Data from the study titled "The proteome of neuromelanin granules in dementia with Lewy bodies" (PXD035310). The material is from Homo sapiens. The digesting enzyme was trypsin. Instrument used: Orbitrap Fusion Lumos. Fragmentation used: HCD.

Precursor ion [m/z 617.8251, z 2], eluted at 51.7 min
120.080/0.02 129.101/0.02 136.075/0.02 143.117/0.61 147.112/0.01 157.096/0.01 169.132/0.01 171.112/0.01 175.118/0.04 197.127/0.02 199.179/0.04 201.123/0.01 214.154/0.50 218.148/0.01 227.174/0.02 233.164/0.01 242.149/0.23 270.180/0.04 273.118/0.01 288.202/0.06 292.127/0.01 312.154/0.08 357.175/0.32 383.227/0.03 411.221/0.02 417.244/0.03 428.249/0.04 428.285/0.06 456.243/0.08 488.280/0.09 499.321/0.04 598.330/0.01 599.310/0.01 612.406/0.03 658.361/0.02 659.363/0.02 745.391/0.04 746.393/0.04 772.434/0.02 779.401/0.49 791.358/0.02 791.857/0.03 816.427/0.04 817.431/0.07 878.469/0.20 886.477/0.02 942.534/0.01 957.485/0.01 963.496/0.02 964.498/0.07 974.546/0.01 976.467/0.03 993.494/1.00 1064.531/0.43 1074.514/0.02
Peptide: (cam)-LADVYQAELR, moderate, 80%
Neutral mass: 1233.636 Da
Peaks accounted for: 136.075 Y immonium; 143.117 a(1); 171.112 b(1); 175.118 y(1); 214.154 a(2); 242.149 b(2); 288.202 y(2); 292.127 int(YQ); 357.175 b(3); 417.244 y(3); 428.249 a(4); 456.243 b(4); 488.280 y(4); 598.330 y(5)-H2O; 599.310 y(5)-NH3; 779.401 y(6); 878.469 y(7); 976.467 y(8)-NH3; 993.494 y(8); 1064.531 y(9)